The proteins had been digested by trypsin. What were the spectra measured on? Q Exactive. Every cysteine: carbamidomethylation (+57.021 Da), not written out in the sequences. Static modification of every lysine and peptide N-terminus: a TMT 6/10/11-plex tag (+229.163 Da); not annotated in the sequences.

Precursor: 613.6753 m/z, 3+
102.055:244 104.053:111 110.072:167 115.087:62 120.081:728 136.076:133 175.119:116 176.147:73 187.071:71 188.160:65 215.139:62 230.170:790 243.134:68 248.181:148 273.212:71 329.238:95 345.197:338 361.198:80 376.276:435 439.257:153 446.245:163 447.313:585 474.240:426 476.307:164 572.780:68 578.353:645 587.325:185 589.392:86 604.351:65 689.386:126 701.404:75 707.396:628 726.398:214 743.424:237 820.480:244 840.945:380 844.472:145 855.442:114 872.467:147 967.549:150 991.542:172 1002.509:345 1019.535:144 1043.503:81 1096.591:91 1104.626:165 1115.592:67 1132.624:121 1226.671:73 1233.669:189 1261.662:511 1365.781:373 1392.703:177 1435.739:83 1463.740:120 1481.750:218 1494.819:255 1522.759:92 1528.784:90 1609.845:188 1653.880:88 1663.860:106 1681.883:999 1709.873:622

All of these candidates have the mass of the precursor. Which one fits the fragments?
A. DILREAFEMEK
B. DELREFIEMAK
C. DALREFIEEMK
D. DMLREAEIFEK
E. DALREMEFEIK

B, namely DELREFIEMAK. Count the b and y ions that match: 4 for A, 19 for B, 4 for C, 4 for D and 4 for E.

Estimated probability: 0.99
Peak labels: y1 = 376.28, y2 = 447.31, y3 = 578.35, y4 = 707.40, y5 = 820.48, y6 = 967.55, y7 = 1096.59, y9 = 1365.78, y10 = 1494.82, b1 = 345.20, b2 = 474.24, b3 = 587.33, b4 = 743.42, b5 = 872.47, b6 = 1019.54, b7 = 1132.62, b8 = 1261.66, b9 = 1392.70, b10 = 1463.74, y4-H2O = 689.39, b4-NH3 = 726.40, b5-NH3 = 855.44, b6-NH3 = 1002.51, b7-NH3 = 1115.59, a2 = 446.25, a5 = 844.47, a6 = 991.54, a7 = 1104.63, a8 = 1233.67, a10 = 1435.74, int. EL-CO = 215.14, int. EL = 243.13, E immonium = 102.06, M immonium = 104.05, F immonium = 120.08, cleaved tag = 230.17